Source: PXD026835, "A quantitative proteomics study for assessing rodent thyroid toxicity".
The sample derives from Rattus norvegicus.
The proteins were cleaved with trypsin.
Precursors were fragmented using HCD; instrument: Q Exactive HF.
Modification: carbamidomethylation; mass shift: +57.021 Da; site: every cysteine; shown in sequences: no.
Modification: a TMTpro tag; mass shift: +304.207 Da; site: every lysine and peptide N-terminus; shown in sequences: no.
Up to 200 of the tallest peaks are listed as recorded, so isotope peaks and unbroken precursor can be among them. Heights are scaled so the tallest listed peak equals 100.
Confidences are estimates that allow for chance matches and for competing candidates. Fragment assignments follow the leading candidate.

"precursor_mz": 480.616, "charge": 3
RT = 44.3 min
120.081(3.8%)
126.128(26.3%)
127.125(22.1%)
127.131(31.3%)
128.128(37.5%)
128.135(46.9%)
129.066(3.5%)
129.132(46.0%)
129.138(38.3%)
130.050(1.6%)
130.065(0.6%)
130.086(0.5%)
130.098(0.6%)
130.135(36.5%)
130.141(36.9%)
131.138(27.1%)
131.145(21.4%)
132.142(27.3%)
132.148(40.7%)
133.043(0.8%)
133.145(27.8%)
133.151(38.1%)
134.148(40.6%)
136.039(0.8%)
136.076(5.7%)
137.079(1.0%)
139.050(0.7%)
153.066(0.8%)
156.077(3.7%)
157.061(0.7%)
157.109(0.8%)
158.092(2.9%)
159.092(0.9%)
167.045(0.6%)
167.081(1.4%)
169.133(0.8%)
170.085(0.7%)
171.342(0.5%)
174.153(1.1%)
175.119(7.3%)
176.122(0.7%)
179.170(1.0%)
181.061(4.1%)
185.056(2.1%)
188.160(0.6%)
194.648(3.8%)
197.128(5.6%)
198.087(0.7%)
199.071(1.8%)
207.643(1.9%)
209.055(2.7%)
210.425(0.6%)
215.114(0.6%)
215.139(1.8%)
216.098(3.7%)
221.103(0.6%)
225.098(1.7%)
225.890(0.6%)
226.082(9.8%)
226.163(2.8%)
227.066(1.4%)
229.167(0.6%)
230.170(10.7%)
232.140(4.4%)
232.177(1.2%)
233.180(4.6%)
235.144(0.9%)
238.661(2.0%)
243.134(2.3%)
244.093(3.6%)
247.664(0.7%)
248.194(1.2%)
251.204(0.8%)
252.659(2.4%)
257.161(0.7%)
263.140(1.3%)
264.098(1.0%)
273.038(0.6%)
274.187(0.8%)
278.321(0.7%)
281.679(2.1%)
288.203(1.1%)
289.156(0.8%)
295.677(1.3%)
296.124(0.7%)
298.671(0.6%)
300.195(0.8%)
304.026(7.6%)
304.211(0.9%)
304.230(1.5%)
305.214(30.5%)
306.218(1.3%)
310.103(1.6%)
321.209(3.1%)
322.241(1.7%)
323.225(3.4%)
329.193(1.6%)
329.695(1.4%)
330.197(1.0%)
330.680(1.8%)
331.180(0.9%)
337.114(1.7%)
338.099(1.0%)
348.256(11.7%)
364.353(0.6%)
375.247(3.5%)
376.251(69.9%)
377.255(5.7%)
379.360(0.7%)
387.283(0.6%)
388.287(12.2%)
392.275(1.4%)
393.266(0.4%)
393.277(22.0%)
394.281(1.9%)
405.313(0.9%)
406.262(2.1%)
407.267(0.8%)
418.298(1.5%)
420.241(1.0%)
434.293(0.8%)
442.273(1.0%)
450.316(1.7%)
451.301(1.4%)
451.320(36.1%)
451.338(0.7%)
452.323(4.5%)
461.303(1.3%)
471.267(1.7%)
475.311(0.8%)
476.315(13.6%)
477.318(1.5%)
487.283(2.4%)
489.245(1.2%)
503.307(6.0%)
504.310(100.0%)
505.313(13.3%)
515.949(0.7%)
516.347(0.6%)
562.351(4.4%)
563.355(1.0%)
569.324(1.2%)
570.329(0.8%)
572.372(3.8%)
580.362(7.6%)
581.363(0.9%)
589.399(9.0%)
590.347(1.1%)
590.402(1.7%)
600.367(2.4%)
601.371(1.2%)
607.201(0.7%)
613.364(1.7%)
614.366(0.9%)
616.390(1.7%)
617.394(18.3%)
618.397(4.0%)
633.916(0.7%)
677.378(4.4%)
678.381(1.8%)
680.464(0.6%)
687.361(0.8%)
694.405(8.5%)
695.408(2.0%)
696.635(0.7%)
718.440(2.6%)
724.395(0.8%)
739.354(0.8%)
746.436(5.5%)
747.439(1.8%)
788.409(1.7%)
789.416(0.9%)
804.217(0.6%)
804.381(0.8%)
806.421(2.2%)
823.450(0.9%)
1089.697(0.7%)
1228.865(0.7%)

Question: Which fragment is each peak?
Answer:
ion	m/z
b2	504.31
b1	376.25
reporter	128.14
reporter	129.13
reporter	132.15
reporter	134.15
reporter	129.14
reporter	133.15
reporter	128.13
reporter	130.14
reporter	130.14
y1	451.32
reporter	127.13
tag ion	305.21
reporter	133.15
reporter	132.14
reporter	131.14
reporter	126.13
reporter	127.13
reporter	131.15
b3	617.39
a2	476.32
b2 13C	505.31
a1	348.26
int. EN-H2O	226.08
a3	589.40
y3	694.41
y2	580.36
b1 13C	377.26
b4	746.44
y1 13C	452.32
y3-NH3	677.38
y2-H2O	562.35
b3 13C	618.40
int. EN-CO	216.10
int. EN	244.09
y1²⁺	226.16
a4	718.44
b3-NH3	600.37
b2-NH3	487.28
int. LE	243.13
y4-NH3	806.42
y2-H2O²⁺	281.68
y3 13C	695.41
int. LE-CO	215.14
b4 13C	747.44
y3-NH3 13C	678.38
a3 13C	590.40
a2 13C	477.32
tag ion 13C	306.22
b3-NH3 13C	601.37
y2-H2O 13C	563.36
y2 13C	581.36
y4	823.45
y1-NH3	434.29

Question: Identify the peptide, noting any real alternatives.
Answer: AQLENEK 0.99